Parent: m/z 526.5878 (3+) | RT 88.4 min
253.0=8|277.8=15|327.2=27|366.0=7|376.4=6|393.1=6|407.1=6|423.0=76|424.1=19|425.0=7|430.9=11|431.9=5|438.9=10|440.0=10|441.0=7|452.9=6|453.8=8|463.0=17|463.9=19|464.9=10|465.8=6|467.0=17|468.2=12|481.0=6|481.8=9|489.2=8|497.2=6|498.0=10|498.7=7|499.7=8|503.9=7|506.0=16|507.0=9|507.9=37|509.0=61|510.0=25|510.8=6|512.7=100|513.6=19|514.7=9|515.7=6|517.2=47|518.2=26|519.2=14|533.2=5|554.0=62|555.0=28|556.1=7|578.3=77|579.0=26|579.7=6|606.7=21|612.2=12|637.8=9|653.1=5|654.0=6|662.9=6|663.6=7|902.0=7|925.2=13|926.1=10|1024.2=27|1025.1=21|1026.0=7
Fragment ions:
ion	m/z
b9(2+)	512.7
b10(2+)	578.3
y4	423.0
y5	554.0
y5 M+1	555.0
b9	1024.2
y6(2+)	327.2
b11(2+)	606.7
b9 M+1	1025.1
y4 M+1	424.1
b8(2+) or y9(2+)	463.0
b8	925.2
y2	253.0
y3	366.0
y7(2+)	376.4
y6	653.1
First choice: FLDMFGDVVMGIPH
Confidence: firm, 99%
Elemental formula: C73H108N16O19S2
Theoretical neutral mass: 1576.7418 Da
Precursor error: -0.1 ppm
Intensity explained: 46%
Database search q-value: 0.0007
Observed mass: 1576.742 Da
Order taken from the database: F1-D7, P13-H14

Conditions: For digestion, trypsin was used. Fragmentation mode: CID. Fragment m/z values are accurate only to about 0.5.